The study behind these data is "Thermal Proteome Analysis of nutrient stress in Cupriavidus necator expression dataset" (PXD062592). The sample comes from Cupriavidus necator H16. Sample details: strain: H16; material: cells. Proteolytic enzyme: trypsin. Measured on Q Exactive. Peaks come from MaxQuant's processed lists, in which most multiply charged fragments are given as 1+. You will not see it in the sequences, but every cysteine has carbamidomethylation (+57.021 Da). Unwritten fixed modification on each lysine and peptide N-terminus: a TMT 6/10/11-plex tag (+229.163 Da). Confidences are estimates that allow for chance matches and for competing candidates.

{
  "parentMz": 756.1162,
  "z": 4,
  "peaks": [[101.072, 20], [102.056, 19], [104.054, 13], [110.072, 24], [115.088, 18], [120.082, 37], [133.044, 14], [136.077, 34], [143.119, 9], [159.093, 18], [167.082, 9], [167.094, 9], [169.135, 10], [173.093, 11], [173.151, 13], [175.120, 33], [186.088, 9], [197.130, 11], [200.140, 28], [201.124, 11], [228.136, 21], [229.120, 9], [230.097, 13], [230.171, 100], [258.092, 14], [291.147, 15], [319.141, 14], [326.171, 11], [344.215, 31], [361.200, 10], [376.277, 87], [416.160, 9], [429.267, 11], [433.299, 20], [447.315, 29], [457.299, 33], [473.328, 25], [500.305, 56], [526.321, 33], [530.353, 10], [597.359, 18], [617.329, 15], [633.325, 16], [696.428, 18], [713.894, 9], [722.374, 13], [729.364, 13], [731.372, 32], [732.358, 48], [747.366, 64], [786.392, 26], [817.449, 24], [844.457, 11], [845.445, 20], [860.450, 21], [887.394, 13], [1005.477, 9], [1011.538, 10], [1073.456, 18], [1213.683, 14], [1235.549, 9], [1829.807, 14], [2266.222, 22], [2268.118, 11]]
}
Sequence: NMITGAAQM(+15.99)DGAILVCSAADGPMPQTR - 0.55
Peak labels:
175.120  y1 +R
786.392  y7
344.215  b1 +N
817.449  b6
101.072  Imm-Q
104.054  Imm-M
133.044  Imm-C(cam)
230.171  tag ion